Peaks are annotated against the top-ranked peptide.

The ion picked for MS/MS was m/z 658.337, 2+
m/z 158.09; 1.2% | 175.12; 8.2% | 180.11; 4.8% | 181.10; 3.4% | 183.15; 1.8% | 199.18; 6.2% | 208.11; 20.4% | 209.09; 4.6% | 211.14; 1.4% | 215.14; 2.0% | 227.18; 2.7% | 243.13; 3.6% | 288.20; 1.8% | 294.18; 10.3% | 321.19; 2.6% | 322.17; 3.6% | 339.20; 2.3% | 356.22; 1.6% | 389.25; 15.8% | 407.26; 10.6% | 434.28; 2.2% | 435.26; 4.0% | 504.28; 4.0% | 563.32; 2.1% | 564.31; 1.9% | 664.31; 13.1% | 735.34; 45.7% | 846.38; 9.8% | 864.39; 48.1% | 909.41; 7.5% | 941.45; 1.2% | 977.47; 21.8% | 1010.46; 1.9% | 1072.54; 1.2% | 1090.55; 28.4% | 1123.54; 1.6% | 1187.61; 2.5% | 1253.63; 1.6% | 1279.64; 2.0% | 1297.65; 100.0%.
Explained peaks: 175.12 y1+ | 288.20 y2+ | 389.25 y3+ | 504.28 y4+ | 664.31 y5+ | 735.34 y6+ | 864.39 y7+ | 977.47 y8+ | 1090.55 y9+ | 1187.61 y10+ | 339.20 b3+ | 158.09 y1-NH3+ | 846.38 y7-H2O+ | 1072.54 y9-H2O+ | 208.11 b2-H2O+ | 209.09 b2-NH3+ | 321.19 b3-H2O+ | 322.17 b3-NH3+ | 434.28 b4-H2O+ | 435.26 b4-NH3+ | 563.32 b5-H2O+ | 564.31 b5-NH3+ | 909.41 b8-H2O+ | 1010.46 b9-H2O+ | 1123.54 b10-H2O+ | 183.15 int. PL-CO | 199.18 int. LL-CO | 211.14 int. PL | 215.14 int. TL | 227.18 int. LL | 243.13 int. LE | 356.22 int. LLE
Ranking:
#1 QPLLEAC[Carbamidomethyl]DTLR (confidence 0.99)
Mods: carbamidomethylation on C7; Monoisotopic mass: 1314.6602 Da; Share of listed intensity explained: 67%; Cleavages seen: 10 of 10; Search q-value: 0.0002

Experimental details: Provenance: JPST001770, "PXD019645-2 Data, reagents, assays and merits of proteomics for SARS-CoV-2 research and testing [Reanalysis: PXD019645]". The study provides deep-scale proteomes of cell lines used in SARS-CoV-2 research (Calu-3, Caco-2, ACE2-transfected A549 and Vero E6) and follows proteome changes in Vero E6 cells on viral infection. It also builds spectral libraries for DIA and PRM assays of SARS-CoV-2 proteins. Protein cleavage by trypsin. Spectrometer: Orbitrap Fusion Lumos.